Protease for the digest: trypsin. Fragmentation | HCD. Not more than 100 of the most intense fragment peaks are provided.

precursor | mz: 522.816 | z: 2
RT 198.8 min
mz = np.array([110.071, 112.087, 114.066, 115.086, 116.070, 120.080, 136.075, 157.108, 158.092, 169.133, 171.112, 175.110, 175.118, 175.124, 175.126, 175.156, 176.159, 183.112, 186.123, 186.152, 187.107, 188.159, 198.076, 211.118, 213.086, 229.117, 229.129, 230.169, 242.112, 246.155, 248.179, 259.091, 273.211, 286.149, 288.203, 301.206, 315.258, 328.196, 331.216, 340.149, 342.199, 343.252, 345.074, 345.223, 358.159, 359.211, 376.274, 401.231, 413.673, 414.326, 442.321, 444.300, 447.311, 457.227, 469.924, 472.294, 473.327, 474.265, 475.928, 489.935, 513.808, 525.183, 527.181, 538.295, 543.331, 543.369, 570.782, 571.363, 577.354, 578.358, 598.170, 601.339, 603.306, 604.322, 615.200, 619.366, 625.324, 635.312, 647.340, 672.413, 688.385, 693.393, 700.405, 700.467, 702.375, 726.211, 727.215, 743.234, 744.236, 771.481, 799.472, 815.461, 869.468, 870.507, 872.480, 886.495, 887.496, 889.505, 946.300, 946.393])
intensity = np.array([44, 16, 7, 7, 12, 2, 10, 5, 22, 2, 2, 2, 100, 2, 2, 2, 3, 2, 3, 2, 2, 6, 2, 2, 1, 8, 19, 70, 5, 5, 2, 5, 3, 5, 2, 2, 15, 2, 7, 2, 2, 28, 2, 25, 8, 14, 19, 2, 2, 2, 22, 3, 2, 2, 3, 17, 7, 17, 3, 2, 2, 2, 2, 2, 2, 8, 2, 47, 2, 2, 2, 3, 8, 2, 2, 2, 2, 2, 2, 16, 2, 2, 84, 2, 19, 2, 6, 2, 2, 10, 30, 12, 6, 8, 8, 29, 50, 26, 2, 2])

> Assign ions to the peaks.
175.118 y1, 246.155 y2, 345.223 y3, 474.265 y4, 603.306 y5, 702.375 y6, 343.252 b1, 442.321 b2, 571.363 b3, 700.405 b4, 799.472 b5, 870.507 b6, 157.108 y1-H2O, 158.092 y1-NH3, 229.129 y2-NH3, 328.196 y3-NH3, 315.258 a1, 414.326 a2, 543.369 a3, 672.413 a4, 771.481 a5, 513.808 p-H2O++, 171.112 internal-VA, 229.117 internal-VE, 259.091 internal-EE, 340.149 internal-VEE-H2O, 358.159 internal-VEE, 457.227 internal-VEEV, 112.087 immonium R-NH3, 230.169 whole tag

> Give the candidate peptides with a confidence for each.
[+229.1629]-LVEEVAR [95%]

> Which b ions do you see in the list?
b1, b2, b3, b4, b5 and b6.

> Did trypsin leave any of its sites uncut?
No, none.